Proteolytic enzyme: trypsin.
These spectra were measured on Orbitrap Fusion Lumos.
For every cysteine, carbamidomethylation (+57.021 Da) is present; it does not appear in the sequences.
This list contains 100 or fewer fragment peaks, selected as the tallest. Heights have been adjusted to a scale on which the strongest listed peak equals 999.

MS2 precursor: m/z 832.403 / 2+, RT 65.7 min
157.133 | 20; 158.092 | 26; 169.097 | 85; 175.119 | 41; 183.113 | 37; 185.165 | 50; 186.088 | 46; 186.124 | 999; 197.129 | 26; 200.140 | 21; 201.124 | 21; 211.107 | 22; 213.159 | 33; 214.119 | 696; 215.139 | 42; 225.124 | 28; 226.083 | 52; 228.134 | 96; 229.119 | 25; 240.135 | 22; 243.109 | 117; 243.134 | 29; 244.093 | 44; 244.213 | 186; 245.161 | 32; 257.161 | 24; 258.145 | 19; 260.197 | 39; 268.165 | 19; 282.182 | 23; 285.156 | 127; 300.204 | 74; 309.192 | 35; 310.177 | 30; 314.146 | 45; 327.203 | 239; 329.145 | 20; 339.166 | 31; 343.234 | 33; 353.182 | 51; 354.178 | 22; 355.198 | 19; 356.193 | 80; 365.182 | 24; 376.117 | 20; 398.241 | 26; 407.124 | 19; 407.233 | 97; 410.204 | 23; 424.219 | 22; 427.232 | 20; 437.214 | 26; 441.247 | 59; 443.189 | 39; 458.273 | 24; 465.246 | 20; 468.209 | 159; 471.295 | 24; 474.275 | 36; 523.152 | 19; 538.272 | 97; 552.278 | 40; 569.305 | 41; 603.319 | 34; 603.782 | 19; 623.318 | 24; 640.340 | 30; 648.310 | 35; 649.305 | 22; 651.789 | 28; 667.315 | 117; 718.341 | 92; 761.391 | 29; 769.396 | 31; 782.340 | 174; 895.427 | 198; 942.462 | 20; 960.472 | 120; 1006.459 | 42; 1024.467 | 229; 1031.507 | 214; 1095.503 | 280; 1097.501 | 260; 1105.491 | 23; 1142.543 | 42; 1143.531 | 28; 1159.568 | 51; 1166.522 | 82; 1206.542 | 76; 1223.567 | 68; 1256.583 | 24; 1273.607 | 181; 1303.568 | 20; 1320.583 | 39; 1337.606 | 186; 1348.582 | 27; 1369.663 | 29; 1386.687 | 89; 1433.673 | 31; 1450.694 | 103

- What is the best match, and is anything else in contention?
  {"NVLNQAELDEMM(ox)IK": 0.98}

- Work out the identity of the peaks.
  [(260.20, "y2"), (407.23, "y3"), (538.27, "y4"), (667.32, "y5"), (782.34, "y6"), (895.43, "y7"), (1024.47, "y8"), (1095.50, "y9"), (1223.57, "y10"), (1337.61, "y11"), (1450.69, "y12"), (214.12, "b2"), (327.20, "b3"), (441.25, "b4"), (569.31, "b5"), (640.34, "b6"), (343.23, "y3-CH4SO"), (474.28, "y4-CH4SO"), (603.32, "y5-CH4SO"), (649.31, "y5-H2O"), (718.34, "y6-CH4SO"), (960.47, "y8-CH4SO"), (1006.46, "y8-H2O"), (1031.51, "y9-CH4SO"), (1159.57, "y10-CH4SO"), (1206.54, "y10-NH3"), (1273.61, "y11-CH4SO"), (1320.58, "y11-NH3"), (1386.69, "y12-CH4SO"), (1433.67, "y12-NH3"), (309.19, "b3-H2O"), (310.18, "b3-NH3"), (424.22, "b4-NH3"), (552.28, "b5-NH3"), (623.32, "b6-NH3"), (186.12, "a2"), (185.17, "VL-CO internal"), (200.14, "LN-CO internal"), (201.12, "LD-CO internal"), (213.16, "VL internal"), (215.14, "EL-CO internal"), (225.12, "EL-H2O internal"), (228.13, "LN internal"), (229.12, "LD internal"), (243.11, "NQ internal"), (243.13, "EL internal"), (314.15, "NQA internal"), (329.15, "QAE internal"), (356.19, "LNQ internal"), (376.12, "DEM internal"), (427.23, "LNQA internal"), (443.19, "NQAE internal"), (523.15, "DEMM(ox) internal")]

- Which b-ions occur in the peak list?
  b2, b3, b4, b5 and b6.

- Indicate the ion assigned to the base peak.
  The identity of the m/z 186.124 peak is a2: the first 2 residues (NV), charge 1+, minus CO.

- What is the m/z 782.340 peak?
  mz=782.340; ion=y6; description=the last 6 residues (DEMMIK), charge 1+

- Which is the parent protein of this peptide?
  Enolase 1 (ENO, P51555), residues 81 to 94.